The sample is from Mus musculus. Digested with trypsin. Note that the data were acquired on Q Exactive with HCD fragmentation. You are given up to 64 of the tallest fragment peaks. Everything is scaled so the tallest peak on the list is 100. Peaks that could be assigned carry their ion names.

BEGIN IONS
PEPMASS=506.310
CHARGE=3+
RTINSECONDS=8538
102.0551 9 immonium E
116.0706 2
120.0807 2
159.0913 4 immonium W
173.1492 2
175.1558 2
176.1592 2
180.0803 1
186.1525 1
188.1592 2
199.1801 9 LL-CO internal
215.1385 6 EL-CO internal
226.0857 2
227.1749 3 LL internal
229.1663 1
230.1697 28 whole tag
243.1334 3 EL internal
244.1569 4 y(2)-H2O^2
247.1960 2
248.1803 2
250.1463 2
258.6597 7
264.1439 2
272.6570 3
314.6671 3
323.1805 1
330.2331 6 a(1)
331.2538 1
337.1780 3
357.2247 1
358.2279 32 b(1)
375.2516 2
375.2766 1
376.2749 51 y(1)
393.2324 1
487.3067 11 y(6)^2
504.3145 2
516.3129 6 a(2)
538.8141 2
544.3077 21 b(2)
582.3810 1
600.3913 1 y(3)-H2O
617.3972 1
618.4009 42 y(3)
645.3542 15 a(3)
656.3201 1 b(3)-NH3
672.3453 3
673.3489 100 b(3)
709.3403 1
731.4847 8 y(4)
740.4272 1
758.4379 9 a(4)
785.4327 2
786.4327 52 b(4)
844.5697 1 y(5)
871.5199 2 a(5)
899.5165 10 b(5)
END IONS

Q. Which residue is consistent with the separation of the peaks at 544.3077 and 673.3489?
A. Taking the difference yields 129.0412, in agreement with glutamate (E), residue mass 129.0426.

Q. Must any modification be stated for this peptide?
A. Yes, the peptide has a TMT 6/10/11-plex tag on the N-terminus and a TMT 6/10/11-plex tag on K8.

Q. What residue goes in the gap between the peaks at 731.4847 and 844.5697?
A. The gap equals 113.0850 and corresponds to leucine or isoleucine (L/I), which has a residue mass of 113.0841.

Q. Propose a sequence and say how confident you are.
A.
1. [+229.1629]-QWELLLEK[+229.1629] 99%

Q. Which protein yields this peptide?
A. Spectrin alpha chain, non-erythrocytic 1 (Sptan1, P16546), residues 130 to 137.

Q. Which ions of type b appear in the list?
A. b1, b2, b3, b4 and b5.

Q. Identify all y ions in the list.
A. y1, y3, y4, y5 and y6.

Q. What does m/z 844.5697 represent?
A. The peak at m/z 844.5697 is y(5): the last 5 residues (LLLEK), charge 1+.